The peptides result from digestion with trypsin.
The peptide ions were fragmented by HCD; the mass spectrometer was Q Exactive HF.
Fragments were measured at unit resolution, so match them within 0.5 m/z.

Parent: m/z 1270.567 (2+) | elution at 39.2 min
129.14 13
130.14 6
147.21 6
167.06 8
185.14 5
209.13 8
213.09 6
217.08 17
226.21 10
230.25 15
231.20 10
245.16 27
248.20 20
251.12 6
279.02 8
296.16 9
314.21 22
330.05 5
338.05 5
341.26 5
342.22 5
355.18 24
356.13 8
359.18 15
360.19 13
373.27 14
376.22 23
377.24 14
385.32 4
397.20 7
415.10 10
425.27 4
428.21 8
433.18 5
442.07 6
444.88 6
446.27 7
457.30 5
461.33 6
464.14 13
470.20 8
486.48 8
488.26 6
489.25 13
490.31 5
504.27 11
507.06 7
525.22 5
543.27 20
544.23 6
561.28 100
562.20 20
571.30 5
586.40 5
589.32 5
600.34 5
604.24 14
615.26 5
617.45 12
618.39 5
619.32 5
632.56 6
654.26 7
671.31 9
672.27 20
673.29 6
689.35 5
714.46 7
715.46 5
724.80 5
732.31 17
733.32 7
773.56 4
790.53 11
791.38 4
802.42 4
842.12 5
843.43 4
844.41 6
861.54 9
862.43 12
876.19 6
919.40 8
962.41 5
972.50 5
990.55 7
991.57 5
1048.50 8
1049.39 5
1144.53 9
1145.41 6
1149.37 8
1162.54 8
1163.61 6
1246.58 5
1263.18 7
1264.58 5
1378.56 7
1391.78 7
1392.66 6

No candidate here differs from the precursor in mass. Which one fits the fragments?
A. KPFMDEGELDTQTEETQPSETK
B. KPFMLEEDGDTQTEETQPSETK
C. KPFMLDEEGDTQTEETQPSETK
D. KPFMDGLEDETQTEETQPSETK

Answer C: KPFMLDEEGDTQTEETQPSETK. Matched ions (b and y): 21 for A, 22 for B, 24 for C and 21 for D.

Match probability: 0.99
Annotated peaks:
147.21 y1+
248.20 y2+
377.24 y3+
464.14 y4+
561.28 y5+
689.35 y6+
790.53 y7+
919.40 y8+
1048.50 y9+
226.21 b2+
373.27 b3+
504.27 b4+
617.45 b5+
732.31 b6+
861.54 b7+
990.55 b8+
1162.54 b10+
1391.78 b12+
129.14 y1-H2O+
230.25 y2-H2O+
359.18 y3-H2O+
446.27 y4-H2O+
543.27 y5-H2O+
671.31 y6-H2O+
672.27 y6-NH3+
209.13 b2-NH3+
355.18 b3-H2O+
600.34 b5-NH3+
714.46 b6-H2O+
843.43 b7-H2O+
844.41 b7-NH3+
972.50 b8-H2O+
1144.53 b10-H2O+
1246.58 b11-NH3+
589.32 a5+
562.20 y5+ M+1
618.39 b5+ M+1
673.29 y6-NH3+ M+1
733.32 b6+ M+1
791.38 y7+ M+1
991.57 b8+ M+1
1049.39 y9+ M+1
1145.41 b10-H2O+ M+1
1163.61 b10+ M+1
1392.66 b12+ M+1